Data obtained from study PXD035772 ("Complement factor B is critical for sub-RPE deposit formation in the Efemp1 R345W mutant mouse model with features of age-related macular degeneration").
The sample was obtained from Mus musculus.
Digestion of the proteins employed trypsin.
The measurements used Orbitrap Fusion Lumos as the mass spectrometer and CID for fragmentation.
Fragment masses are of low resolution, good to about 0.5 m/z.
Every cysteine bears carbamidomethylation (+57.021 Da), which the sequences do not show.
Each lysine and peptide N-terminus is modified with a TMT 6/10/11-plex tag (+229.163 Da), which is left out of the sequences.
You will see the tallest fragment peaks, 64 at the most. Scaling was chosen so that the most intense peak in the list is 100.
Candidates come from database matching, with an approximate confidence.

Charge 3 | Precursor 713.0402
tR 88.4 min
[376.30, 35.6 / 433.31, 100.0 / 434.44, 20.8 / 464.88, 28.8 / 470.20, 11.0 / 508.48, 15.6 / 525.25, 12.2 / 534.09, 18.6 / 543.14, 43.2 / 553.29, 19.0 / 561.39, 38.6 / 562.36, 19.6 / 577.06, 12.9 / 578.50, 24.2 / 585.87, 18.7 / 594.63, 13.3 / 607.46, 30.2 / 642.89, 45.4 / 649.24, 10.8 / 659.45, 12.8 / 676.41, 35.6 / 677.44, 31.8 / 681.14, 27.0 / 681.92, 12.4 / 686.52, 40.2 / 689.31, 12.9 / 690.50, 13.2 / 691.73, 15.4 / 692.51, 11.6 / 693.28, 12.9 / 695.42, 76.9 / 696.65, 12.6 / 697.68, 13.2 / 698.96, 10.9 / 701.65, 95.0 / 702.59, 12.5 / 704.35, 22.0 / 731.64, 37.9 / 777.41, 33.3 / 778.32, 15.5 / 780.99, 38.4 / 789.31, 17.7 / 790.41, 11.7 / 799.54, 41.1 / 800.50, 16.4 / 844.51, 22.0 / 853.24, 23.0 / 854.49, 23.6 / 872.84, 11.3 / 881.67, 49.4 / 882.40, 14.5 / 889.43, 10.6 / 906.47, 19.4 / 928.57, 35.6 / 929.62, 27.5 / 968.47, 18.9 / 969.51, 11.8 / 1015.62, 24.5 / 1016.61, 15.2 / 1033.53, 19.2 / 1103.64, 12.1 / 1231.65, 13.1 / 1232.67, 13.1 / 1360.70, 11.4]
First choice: SGALQIESSEETDQGK
Match confidence: 0.99
Close rivals: n/a
PTMs: only the fixed ones
Formula: C83[13C]8H151N21[15N]2O35
Matched intensity: 45%
Backbone bonds with an ion: 11 of 15
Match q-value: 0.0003
Source protein: Receptor-type tyrosine-protein phosphatase S (Ptprs, B0V2N1)
Location: 189-204
Measured neutral mass: 2136.099 Da
Fragment ions: y1 376.30; y2 433.31; y3 561.39; y4 676.41; y5 777.41; y6 906.47; y14++ 882.40; b5 686.52; b6 799.54; b7 928.57; b8 1015.62; b8++ 508.48; b10 1231.65; b11 1360.70; b11++ 681.14; b12++ 731.64; b14++ 853.24; b15++ 881.67; y6-NH3 889.43; b10-H2O++ 607.46; y2 M+1 434.44; y5 M+1 778.32; b6 M+1 800.50; b8 M+1 1016.61